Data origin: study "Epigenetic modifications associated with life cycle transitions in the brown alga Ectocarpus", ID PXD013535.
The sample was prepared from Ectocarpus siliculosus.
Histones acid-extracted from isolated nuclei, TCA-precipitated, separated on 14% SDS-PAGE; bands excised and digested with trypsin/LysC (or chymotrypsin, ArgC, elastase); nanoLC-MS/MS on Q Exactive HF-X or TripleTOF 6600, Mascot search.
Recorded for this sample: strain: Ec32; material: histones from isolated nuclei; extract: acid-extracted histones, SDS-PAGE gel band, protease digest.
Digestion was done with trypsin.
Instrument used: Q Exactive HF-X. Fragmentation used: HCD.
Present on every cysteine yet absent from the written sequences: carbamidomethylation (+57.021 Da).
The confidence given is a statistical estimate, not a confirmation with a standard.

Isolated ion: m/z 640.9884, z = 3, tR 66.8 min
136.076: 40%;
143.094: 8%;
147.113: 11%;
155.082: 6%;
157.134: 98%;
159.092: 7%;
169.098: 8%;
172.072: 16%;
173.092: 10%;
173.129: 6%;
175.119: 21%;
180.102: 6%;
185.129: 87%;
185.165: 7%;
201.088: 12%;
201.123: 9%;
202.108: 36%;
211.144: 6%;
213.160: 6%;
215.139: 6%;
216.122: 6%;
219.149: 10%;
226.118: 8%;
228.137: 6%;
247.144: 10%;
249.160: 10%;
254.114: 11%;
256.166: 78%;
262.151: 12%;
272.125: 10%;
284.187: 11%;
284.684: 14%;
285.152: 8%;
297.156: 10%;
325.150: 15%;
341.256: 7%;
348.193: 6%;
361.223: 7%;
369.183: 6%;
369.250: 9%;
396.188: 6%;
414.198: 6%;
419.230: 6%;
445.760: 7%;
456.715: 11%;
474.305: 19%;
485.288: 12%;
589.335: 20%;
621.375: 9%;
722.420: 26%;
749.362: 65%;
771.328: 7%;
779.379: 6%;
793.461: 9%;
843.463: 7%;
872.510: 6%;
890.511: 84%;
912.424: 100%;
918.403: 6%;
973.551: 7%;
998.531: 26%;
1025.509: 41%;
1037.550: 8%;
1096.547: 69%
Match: EAAAAGNGEIM[+15.9949]PATSLFVR (0.99)
Calculated mass: 1919.9411 Da
Precursor error: +1.2 ppm
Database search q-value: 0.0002
Source protein: Uncharacterized protein (Esi_0134_0019, D7FJI2)
Position in protein: 433-451
Precursor neutral mass: 1919.943 Da
Order taken from the database: E1-A2, G6-E9, S15-V18
Peak annotations:
136.076: 40% ?;
143.094: 8% ?;
147.113: 11% ?;
155.082: 6% ?;
157.134: 98% ?;
159.092: 7% ?;
169.098: 8% ?;
172.072: 16% ?;
173.092: 10% a2;
173.129: 6% ?;
175.119: 21% y1;
180.102: 6% ?;
185.129: 87% ?;
185.165: 7% ?;
201.088: 12% b2;
201.123: 9% ?;
202.108: 36% ?;
211.144: 6% ?;
213.160: 6% ?;
215.139: 6% ?;
216.122: 6% ?;
219.149: 10% ?;
226.118: 8% ?;
228.137: 6% ?;
247.144: 10% ?;
249.160: 10% ?;
254.114: 11% b3-H2O;
256.166: 78% ?;
262.151: 12% ?;
272.125: 10% b3;
284.187: 11% ?;
284.684: 14% ?;
285.152: 8% ?;
297.156: 10% ?;
325.150: 15% b4-H2O;
341.256: 7% ?;
348.193: 6% int. SLF;
361.223: 7% ?;
369.183: 6% ?;
369.250: 9% ?;
396.188: 6% b5-H2O;
414.198: 6% b5;
419.230: 6% ?;
445.760: 7% y8^2;
456.715: 11% ?;
474.305: 19% ?;
485.288: 12% ?;
589.335: 20% ?;
621.375: 9% y5;
722.420: 26% y6;
749.362: 65% ?;
771.328: 7% b9;
779.379: 6% ?;
793.461: 9% y7;
843.463: 7% ?;
872.510: 6% ?;
890.511: 84% y8;
912.424: 100% ?;
918.403: 6% ?;
973.551: 7% y9-CH4SO;
998.531: 26% ?;
1025.509: 41% ?;
1037.550: 8% y9;
1096.547: 69% ?